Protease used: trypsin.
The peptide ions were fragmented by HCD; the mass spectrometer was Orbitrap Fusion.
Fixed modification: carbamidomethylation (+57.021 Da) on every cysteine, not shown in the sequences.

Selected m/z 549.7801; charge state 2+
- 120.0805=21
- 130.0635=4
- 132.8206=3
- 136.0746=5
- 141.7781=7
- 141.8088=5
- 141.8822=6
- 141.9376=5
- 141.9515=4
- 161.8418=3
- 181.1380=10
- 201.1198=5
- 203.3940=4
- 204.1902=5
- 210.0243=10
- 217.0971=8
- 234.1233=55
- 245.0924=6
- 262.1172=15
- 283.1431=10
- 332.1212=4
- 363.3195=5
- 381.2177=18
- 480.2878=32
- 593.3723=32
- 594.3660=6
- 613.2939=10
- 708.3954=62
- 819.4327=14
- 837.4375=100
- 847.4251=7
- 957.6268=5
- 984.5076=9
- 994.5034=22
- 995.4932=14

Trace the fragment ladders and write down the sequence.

For precursor m/z 549.7801 and charge 2+: neutral mass 1097.546 Da.

y series read C-terminus first; origin at water plus a proton (19.018):
y1 181.1380: +162.1202 = R(+6.02)
y3 381.2177: +200.0797 = perhaps A + E (order unknown)
y4 480.2878: +99.0701 = V
y5 593.3723: +113.0845 = L/I
y6 708.3954: +115.0231 = D
y7 837.4375: +129.0421 = E
y8 984.5076: +147.0701 = F
Last y -> MH+ (whole peptide): 114.05 = N

These singly charged ions give only part of the sequence: NFEDLV<gap 200.0797>R[+6.0201]. L is written for L/I.

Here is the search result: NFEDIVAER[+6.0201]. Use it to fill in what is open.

Gap 200.0797 -> AE (200.080)
Peptide mass: 1097.545 Da (calculated).

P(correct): 99%
Peak assignments: y1 = 181.1380 | y3 = 381.2177 | y4 = 480.2878 | y5 = 593.3723 | y6 = 708.3954 | y7 = 837.4375 | y8 = 984.5076 | b2 = 262.1172 | y7-H2O = 819.4327 | b2-NH3 = 245.0924 | a2 = 234.1233 | immonium F = 120.0805